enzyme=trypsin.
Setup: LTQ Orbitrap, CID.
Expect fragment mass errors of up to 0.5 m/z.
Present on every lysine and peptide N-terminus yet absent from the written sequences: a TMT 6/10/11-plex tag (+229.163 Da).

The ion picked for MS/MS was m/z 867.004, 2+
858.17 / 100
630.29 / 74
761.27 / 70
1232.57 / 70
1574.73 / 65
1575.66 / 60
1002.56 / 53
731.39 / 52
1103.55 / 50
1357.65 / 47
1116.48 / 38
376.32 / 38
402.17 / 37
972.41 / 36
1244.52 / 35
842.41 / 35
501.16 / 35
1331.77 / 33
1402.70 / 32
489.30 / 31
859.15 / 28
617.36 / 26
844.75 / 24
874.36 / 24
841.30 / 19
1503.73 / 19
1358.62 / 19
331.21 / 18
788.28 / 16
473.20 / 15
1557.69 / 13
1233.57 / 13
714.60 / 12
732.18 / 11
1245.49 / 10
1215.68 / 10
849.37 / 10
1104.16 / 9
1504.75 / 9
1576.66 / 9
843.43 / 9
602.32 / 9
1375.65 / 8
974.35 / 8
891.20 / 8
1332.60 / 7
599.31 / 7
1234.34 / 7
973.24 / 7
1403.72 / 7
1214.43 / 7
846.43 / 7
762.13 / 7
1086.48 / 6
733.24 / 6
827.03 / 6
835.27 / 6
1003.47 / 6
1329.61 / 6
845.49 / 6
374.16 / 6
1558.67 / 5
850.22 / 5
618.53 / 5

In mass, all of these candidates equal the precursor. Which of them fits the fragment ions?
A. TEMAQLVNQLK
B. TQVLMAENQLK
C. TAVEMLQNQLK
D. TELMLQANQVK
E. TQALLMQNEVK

Answer: C
b and y ions matched to peaks: 10 for A, 10 for B, 20 for C, 5 for D and 7 for E.

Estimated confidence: almost certain, 99%
Marked peaks:
m/z 376.32: y1
m/z 489.30: y2
m/z 617.36: y3
m/z 731.39: y4
m/z 972.41: y6
m/z 1103.55: y7
m/z 1232.57: y8
m/z 1331.77: y9
m/z 1402.70: y10
m/z 331.21: b1
m/z 402.17: b2
m/z 501.16: b3
m/z 630.29: b4
m/z 761.27: b5
m/z 874.36: b6
m/z 1002.56: b7
m/z 1116.48: b8
m/z 1244.52: b9
m/z 1357.65: b10
m/z 599.31: y3-H2O
m/z 842.41: y5-NH3
m/z 1086.48: y7-NH3
m/z 374.16: a2
m/z 473.20: a3
m/z 602.32: a4
m/z 846.43: a6
m/z 1329.61: a10
m/z 858.17: precursor-H2O²⁺
m/z 618.53: y3+i
m/z 762.13: b5+i
m/z 843.43: y5-NH3+i
m/z 973.24: y6+i
m/z 1003.47: b7+i
m/z 1233.57: y8+i
m/z 1245.49: b9+i
m/z 1332.60: y9+i
m/z 1358.62: b10+i
m/z 1403.72: y10+i